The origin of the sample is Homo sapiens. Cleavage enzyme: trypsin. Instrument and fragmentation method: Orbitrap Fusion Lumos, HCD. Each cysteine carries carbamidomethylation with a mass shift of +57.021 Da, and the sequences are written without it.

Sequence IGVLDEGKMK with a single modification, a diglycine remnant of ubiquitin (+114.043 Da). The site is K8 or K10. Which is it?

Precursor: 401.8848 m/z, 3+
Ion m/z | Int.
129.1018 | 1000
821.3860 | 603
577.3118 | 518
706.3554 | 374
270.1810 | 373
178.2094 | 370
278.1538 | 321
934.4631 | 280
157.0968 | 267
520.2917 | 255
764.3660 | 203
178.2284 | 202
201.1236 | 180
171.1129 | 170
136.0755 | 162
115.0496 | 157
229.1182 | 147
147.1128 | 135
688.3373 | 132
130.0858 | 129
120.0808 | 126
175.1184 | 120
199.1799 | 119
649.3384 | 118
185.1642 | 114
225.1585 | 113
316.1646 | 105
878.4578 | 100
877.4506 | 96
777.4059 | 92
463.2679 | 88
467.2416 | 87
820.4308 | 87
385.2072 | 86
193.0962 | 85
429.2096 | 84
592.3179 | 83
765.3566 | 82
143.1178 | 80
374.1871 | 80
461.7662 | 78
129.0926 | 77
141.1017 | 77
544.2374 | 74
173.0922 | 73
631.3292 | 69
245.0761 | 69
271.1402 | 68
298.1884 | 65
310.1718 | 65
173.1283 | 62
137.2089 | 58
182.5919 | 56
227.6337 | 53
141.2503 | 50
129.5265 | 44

K8, not K10, is consistent with y1 at 147.1128 and y2 at 278.1538. K8 is the modified position, so the peptide reads IGVLDEGK[+114.0429]MK.

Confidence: confident
Explained peaks:
147.11 y1
278.15 y2
520.29 y3
577.31 y4
706.36 y5
821.39 y6
934.46 y7
171.11 b2
270.18 b3
129.10 y1-H2O
130.09 y1-NH3
143.12 a2
385.21 int(GVLD)
429.21 int(EGK[+114.0429])
544.24 int(DEGK[+114.0429])